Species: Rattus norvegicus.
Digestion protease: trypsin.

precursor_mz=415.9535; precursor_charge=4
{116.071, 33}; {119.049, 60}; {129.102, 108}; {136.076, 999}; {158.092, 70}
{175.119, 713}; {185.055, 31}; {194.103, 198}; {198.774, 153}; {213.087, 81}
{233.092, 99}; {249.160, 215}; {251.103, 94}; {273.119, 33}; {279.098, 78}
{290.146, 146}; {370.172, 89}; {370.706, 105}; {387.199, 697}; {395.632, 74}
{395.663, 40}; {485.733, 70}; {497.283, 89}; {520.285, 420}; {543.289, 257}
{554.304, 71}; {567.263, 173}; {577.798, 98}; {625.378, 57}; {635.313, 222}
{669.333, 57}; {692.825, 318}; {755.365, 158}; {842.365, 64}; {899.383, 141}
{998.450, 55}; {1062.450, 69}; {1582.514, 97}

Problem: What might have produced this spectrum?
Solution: IYDDDKRPDGVPDR 99%

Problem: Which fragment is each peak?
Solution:
immonium Y	136.076
y1-NH3	158.092
y1	175.119
y3^2+	194.103
int(PD)	213.087
a2	249.160
int(YD-CO)	251.103
y2-NH3	273.119
int(YD)	279.098
y2	290.146
y3-NH3	370.172
y3	387.199
int(DKRP)	497.283
y9^2+	520.285
y5	543.289
y10^2+	577.798
y11^2+	635.313
y12^2+	692.825
y7	755.365

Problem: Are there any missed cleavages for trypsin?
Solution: The enzyme failed to cut after K6, giving a count of 1.

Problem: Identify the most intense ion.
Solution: That's immonium Y at m/z 136.076, in other words the immonium ion of tyrosine.

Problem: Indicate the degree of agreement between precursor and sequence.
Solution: Taking 415.9536 as the calculated m/z, the error equals -0.2 ppm.